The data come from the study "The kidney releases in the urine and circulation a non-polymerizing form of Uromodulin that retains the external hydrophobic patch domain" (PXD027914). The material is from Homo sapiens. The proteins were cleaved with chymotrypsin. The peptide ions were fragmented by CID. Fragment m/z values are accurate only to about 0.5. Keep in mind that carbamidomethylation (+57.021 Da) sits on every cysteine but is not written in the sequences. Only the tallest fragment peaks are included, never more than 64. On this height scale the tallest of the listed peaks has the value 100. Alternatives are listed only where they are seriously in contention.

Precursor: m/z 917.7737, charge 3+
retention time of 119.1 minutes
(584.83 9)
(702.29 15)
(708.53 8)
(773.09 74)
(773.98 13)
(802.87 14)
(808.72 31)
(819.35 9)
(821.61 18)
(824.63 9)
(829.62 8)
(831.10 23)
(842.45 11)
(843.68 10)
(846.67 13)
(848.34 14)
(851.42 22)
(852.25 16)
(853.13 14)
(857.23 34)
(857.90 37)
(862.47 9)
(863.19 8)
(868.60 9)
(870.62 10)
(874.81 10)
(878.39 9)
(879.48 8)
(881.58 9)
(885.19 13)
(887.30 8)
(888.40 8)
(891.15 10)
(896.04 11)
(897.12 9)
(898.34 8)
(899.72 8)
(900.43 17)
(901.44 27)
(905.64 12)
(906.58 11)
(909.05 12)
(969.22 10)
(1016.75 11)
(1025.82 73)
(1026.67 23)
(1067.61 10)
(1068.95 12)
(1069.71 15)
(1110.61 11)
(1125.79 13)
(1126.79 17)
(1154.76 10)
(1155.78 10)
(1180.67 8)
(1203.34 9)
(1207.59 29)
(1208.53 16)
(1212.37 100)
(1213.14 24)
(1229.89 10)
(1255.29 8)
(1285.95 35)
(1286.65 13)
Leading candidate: DKKAPICEIISCEPPPTISNGDFY - 99%
Modifications: only the fixed ones | Theoretical neutral mass: 2750.2932 Da | Bonds covered: 10 of 23 | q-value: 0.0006 | Source protein: Complement receptor type 1 (CR1, P17927) | Location: 1508-1531 | Protein's organism: Homo sapiens
Fragment ions:
(584.83 9) b10^2
(702.29 15) y6
(708.53 8) b12^2
(773.09 74) b13^2
(773.98 13) ?
(802.87 14) ?
(808.72 31) b22^3
(819.35 9) ?
(821.61 18) b14^2
(824.63 9) ?
(829.62 8) ?
(831.10 23) ?
(842.45 11) ?
(843.68 10) ?
(846.67 13) ?
(848.34 14) ?
(851.42 22) ?
(852.25 16) ?
(853.13 14) ?
(857.23 34) ?
(857.90 37) b23^3
(862.47 9) ?
(863.19 8) ?
(868.60 9) ?
(870.62 10) ?
(874.81 10) ?
(878.39 9) ?
(879.48 8) ?
(881.58 9) ?
(885.19 13) ?
(887.30 8) ?
(888.40 8) ?
(891.15 10) ?
(896.04 11) ?
(897.12 9) ?
(898.34 8) ?
(899.72 8) ?
(900.43 17) ?
(901.44 27) ?
(905.64 12) ?
(906.58 11) ?
(909.05 12) ?
(969.22 10) b17^2
(1016.75 11) ?
(1025.82 73) b18^2
(1026.67 23) ?
(1067.61 10) ?
(1068.95 12) b19^2
(1069.71 15) ?
(1110.61 11) y10
(1125.79 13) ?
(1126.79 17) ?
(1154.76 10) b21^2
(1155.78 10) ?
(1180.67 8) ?
(1203.34 9) ?
(1207.59 29) y11
(1208.53 16) y11 iso1
(1212.37 100) b22^2
(1213.14 24) ?
(1229.89 10) ?
(1255.29 8) ?
(1285.95 35) b23^2
(1286.65 13) ?